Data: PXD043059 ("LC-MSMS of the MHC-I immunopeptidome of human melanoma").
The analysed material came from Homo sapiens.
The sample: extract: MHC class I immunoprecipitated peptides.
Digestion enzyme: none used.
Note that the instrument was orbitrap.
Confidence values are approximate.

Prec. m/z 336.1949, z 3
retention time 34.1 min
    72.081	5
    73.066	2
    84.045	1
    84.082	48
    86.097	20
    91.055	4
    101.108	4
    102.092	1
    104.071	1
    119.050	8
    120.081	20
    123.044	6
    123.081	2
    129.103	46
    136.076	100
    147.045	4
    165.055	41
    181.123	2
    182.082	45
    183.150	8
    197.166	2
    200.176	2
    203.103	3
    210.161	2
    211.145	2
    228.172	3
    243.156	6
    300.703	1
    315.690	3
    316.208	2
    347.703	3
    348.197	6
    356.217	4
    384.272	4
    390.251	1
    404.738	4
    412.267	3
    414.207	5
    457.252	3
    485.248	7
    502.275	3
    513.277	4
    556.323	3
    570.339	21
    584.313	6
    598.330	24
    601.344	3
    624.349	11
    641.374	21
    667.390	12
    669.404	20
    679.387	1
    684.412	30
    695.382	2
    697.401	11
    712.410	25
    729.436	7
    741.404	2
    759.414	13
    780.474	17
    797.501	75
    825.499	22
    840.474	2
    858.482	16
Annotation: 182.08 = y1, 228.17 = b2, 641.37 = b6, 712.41 = b7, 825.50 = b8, 210.16 = b2-H2O, 211.15 = b2-NH3, 624.35 = b6-NH3, 695.38 = b7-NH3, 347.70 = b7-H2O++, 348.20 = b7-NH3++, 404.74 = b8-NH3++, 101.11 = a1, 200.18 = a2, 797.50 = a8, 412.27 = internal-ARAL, 72.08 = Imm-V, 84.05 = Imm-E-H2O, 84.08 = Imm-K-NH3, 86.10 = Imm-L/I, 136.08 = Imm-Y
Match: KVGEARALY
Estimated probability: 99%
Elemental formula: C45H75N13O13; Monoisotopic mass: 1005.5607 Da; Explained intensity: 51%; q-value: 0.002